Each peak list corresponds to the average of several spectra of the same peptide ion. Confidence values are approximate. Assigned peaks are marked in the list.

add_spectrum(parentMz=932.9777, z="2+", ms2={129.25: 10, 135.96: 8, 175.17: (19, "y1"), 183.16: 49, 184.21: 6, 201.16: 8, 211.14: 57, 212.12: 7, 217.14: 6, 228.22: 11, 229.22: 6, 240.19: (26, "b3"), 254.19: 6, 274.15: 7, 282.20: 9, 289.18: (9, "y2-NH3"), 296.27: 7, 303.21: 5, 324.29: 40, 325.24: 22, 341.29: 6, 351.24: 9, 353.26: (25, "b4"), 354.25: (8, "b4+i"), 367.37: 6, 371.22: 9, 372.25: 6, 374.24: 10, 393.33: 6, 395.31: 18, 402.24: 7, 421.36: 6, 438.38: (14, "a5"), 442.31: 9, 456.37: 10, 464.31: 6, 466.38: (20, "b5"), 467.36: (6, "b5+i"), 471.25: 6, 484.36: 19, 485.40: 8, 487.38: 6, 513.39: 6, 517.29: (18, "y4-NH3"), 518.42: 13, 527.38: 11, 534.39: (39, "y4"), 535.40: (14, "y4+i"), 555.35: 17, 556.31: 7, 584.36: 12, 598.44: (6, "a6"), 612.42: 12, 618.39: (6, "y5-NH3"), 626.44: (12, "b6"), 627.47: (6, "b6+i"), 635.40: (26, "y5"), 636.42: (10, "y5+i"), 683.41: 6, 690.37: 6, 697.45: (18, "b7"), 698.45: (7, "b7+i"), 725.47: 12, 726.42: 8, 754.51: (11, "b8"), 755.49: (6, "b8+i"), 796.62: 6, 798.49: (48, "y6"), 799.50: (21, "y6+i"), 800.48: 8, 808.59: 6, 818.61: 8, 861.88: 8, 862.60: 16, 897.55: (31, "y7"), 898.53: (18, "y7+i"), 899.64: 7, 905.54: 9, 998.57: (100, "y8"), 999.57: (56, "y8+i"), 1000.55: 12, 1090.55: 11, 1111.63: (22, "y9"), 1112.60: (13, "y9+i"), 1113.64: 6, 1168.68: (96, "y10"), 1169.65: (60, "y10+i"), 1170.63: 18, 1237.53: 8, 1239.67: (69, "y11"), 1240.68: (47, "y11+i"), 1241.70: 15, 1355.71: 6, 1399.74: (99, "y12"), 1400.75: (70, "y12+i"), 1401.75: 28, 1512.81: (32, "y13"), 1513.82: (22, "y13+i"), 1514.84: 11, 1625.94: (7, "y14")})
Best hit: AAPLLC(+57.02)AGITVYTPMMR
Conf.: near certain, 99%
Elemental formula: C82H137N21O22S3; Share of listed intensity explained: 61%; Bond coverage: 12 of 16; Order not shown by the fragments: A1-P3, P14-M16

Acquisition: The sample was taken from Zea mays. The spectra were recorded with HCD fragmentation. Fragments were measured at unit resolution, so match them within 0.5 m/z.